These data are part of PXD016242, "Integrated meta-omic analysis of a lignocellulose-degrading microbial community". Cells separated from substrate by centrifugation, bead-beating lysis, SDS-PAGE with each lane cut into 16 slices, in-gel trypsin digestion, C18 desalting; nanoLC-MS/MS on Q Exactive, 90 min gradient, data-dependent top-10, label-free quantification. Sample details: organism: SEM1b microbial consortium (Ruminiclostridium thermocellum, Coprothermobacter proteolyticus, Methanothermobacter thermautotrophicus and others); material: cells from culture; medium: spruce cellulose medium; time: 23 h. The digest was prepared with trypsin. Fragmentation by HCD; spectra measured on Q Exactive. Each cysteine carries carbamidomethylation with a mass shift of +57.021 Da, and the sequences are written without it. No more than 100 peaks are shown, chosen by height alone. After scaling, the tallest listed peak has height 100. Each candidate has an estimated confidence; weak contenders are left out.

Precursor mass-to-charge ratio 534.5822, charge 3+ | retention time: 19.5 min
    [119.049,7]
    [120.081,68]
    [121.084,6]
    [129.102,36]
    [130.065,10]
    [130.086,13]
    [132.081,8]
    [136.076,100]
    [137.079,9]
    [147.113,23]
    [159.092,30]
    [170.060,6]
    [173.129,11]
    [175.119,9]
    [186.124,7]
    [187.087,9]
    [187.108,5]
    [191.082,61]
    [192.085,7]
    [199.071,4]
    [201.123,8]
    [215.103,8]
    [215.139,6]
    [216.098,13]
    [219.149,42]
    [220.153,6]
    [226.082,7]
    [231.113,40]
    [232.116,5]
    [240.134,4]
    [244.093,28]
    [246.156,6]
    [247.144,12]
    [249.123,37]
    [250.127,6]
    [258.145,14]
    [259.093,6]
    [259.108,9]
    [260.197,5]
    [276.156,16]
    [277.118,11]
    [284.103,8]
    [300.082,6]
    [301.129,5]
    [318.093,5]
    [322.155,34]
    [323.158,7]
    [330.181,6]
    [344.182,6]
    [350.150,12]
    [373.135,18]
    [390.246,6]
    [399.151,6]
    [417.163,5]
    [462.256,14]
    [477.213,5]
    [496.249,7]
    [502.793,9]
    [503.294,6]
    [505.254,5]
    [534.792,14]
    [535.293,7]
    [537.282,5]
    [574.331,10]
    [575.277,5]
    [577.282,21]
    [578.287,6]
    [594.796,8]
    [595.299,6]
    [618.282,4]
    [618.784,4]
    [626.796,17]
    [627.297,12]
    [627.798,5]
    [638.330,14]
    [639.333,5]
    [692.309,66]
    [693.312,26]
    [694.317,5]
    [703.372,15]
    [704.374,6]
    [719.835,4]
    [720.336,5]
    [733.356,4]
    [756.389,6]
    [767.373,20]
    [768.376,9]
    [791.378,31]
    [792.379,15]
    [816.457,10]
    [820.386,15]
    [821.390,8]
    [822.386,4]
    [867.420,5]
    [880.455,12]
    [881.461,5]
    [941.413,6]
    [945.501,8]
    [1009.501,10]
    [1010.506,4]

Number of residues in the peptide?
12 residues in total.

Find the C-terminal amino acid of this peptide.
The residue is lysine (K).

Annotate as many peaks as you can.
y(1) +K at 147.113; y(3) +SR at 390.246; y(4) +M(+15.99) at 537.282; y(5) +T at 638.330; y(6) +E at 767.373; y(7) +I at 880.455; y(8) +E at 1009.501; y(8)++ at 505.254; y(10)++ +NE at 626.796; y(11)++ +W at 719.835; b(2) +YW at 350.150; y(1)-H2O at 129.102; y(1)-NH3 at 130.086; y(5)-CH4SO at 574.331; y(6)-CH4SO at 703.372; y(7)-CH4SO at 816.457; y(8)-CH4SO at 945.501; y(8)-H2O++ at 496.249; y(10)-CH4SO++ at 594.796; y(10)-NH3++ at 618.282; a(2) at 322.155; internal IET at 344.182; internal NEE at 373.135; imm. Y at 136.076; imm. W at 159.092; imm. Y iso1 at 137.079; a(2) iso1 at 323.158; y(10)-CH4SO++ iso1 at 595.299; y(10)-NH3++ iso1 at 618.784; y(10)++ iso1 at 627.297; y(10)++ iso2 at 627.798; y(5) iso1 at 639.333; y(6)-CH4SO iso1 at 704.374; y(11)++ iso1 at 720.336; y(6) iso1 at 768.376; y(7) iso1 at 881.461; y(8) iso1 at 1010.506

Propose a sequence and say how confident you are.
  YWNEEIETM(+15.99)SRK | 0.99

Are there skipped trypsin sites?
missed=1; after R11.

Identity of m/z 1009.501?
For m/z 1009.501, the assignment is y(8): the last 8 residues (EIETMSRK), charge 1+.

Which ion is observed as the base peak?
m/z 136.076 = imm. Y; the immonium ion of tyrosine.

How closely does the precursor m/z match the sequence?
Calc. m/z 534.5803, error +3.5 ppm.